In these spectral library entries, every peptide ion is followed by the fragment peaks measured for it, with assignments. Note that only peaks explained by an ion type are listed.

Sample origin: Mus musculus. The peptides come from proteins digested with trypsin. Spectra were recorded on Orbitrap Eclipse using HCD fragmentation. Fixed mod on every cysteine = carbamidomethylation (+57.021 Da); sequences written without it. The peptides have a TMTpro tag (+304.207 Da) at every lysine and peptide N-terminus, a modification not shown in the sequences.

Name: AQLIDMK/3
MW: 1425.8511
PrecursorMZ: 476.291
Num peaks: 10
305.2144 18 tag ion
348.2566 7 a1
376.2514 34 b1
451.3198 48 y1
504.3100 100 b2
582.3602 21 y2
589.3991 14 a3
617.3940 52 b3
697.3871 33 y3
845.5050 7 b5
Est. probability: 99%

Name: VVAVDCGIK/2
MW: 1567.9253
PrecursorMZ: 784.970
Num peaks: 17
305.2144 58 tag ion
376.2876 51 a1
404.2825 100 b1
451.3196 80 y1
503.3510 48 b2
574.3882 51 b3
621.4252 15 y3
673.4561 28 b4
781.4557 32 y4
788.4832 30 b5
896.4823 25 y5
948.5145 14 b6
995.5503 16 y6
1005.5331 20 b7
1066.5873 25 y7
1118.6216 13 b8
1165.6545 19 y8
Est. probability: 99%

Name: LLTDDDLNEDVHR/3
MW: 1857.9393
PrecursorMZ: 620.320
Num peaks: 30
110.0711 14 imm. H
175.1188 37 y1
217.0817 12 int TD
231.0610 11 int DD
295.1511 8 y2-17
305.2142 19 tag ion
312.1776 20 y2
332.1087 10 int TDD
346.0879 7 int DDD
390.3032 19 a1
394.2193 5 y3-17
411.2459 43 y3
418.2981 100 b1
447.1353 6 int TDDD
503.3872 6 a2
526.2726 28 y4
531.3819 77 b2
614.4189 9 b3-18
632.4293 21 b3
637.3041 10 y5-18
655.3150 28 y5
747.4562 19 b4
752.3310 18 y6-17
769.3575 61 y6
862.4825 14 b5
882.4412 14 y7
959.4983 6 b6-18
977.5089 76 b6
997.4677 8 y8
1112.4930 5 y9
Est. probability: 99%

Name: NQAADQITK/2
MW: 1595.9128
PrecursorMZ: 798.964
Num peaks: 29
244.0926 9 int DQ
305.2143 37 tag ion
315.1297 6 int ADQ
386.1669 8 int QAAD
391.2625 17 a1
419.2572 73 b1
451.3198 57 y1
519.3208 24 a2
547.3157 73 b2
552.3674 69 y2
590.3578 22 a3
618.3528 65 b3
661.3956 6 a4
665.4511 24 y3
689.3899 35 b4
775.4986 7 y4-18
776.4835 19 y4-17
787.3902 14 b5-17
793.5100 31 y4
804.4167 100 b5
904.4799 16 a6
908.5361 16 y5
915.4487 9 b6-17
932.4749 69 b6
979.5738 14 y6
1017.5648 7 a7
1045.5588 27 b7
1050.6097 13 y7
1146.6071 9 b8
Est. probability: 99%